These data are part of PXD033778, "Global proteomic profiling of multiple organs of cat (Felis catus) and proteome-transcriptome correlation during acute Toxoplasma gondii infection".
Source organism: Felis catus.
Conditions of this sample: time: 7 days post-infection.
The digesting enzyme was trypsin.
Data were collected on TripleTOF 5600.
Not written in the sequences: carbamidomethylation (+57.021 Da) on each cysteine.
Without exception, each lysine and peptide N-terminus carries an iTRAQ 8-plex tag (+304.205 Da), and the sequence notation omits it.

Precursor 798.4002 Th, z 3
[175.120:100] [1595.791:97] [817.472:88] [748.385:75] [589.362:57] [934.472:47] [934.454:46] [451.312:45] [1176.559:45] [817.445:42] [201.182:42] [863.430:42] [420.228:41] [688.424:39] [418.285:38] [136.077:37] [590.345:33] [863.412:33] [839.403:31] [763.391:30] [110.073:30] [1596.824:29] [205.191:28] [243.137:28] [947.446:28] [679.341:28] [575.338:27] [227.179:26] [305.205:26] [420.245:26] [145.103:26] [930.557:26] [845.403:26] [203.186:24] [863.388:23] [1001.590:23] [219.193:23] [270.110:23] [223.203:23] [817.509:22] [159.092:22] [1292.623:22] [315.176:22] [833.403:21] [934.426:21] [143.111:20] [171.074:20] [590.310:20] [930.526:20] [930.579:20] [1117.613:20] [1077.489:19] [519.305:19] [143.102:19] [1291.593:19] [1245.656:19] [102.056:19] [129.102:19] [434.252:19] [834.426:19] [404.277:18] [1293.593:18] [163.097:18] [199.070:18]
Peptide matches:
  LGNVELADESQANGTSASGIR, 90%
Mods: only the fixed ones
Error: -14.6 ppm
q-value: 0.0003
Protein's organism: Felis catus
Order taken from the database: L1-N3, D8-E9, S10-N13, G14-I20
Labelled peaks:
[175.120:100][y1] [1595.791:97][?] [817.472:88][b5] [748.385:75][y8] [589.362:57][b3] [934.472:47][?] [934.454:46][?] [451.312:45][?] [1176.559:45][?] [817.445:42][?] [201.182:42][?] [863.430:42][?] [420.228:41][?] [688.424:39][b4] [418.285:38][?] [136.077:37][?] [590.345:33][?] [863.412:33][?] [839.403:31][?] [763.391:30][?] [110.073:30][?] [1596.824:29][?] [205.191:28][?] [243.137:28][?] [947.446:28][?] [679.341:28][?] [575.338:27][?] [227.179:26][?] [305.205:26][?] [420.245:26][?] [145.103:26][?] [930.557:26][b6] [845.403:26][y9-NH3] [203.186:24][?] [863.388:23][?] [1001.590:23][b7] [219.193:23][?] [270.110:23][?] [223.203:23][?] [817.509:22][?] [159.092:22][?] [1292.623:22][?] [315.176:22][?] [833.403:21][?] [934.426:21][?] [143.111:20][?] [171.074:20][?] [590.310:20][?] [930.526:20][?] [930.579:20][?] [1117.613:20][?] [1077.489:19][?] [519.305:19][?] [143.102:19][?] [1291.593:19][?] [1245.656:19][b9] [102.056:19][immonium E] [129.102:19][?] [434.252:19][?] [834.426:19][?] [404.277:18][?] [1293.593:18][?] [163.097:18][?] [199.070:18][?]